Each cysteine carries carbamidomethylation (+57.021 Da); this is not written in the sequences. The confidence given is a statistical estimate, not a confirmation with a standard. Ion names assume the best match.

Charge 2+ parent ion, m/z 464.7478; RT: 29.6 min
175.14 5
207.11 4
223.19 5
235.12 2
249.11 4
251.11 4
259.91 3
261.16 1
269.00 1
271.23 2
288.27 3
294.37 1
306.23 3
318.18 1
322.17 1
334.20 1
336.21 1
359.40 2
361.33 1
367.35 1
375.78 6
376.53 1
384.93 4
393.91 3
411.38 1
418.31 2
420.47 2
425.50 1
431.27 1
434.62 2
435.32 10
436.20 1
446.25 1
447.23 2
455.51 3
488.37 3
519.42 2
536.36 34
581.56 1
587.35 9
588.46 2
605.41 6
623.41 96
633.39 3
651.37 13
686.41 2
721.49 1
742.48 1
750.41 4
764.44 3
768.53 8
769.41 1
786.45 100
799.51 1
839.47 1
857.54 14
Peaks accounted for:
175.14: y1
306.23: b3
393.91: y6++
435.32: y3
436.20: y3 M+1
536.36: y4
605.41: y5-H2O
623.41: y5
768.53: y6-H2O
786.45: y6
857.54: y7
Peptide: AAYSTFIR [secure, 99%]
Modified residues: none
Error: -0.4 ppm
Explained intensity: 71%
Bonds covered: 6 of 7
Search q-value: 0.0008

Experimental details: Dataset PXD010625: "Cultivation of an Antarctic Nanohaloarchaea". The sample: run type: fraction series; organism: Candidatus Nanohaloarchaeum antarcticus with Halorubrum lacusprofundi (enrichment co-culture); material: cells (whole cell protein extract); extract: SDS-PAGE gel slice, in-gel trypsin digest; fraction: gel slice 175-315 kDa. The peptides come from proteins digested with trypsin. The instrument was Orbitrap Fusion Lumos. MS2 resolution: low (0.5 m/z tolerance).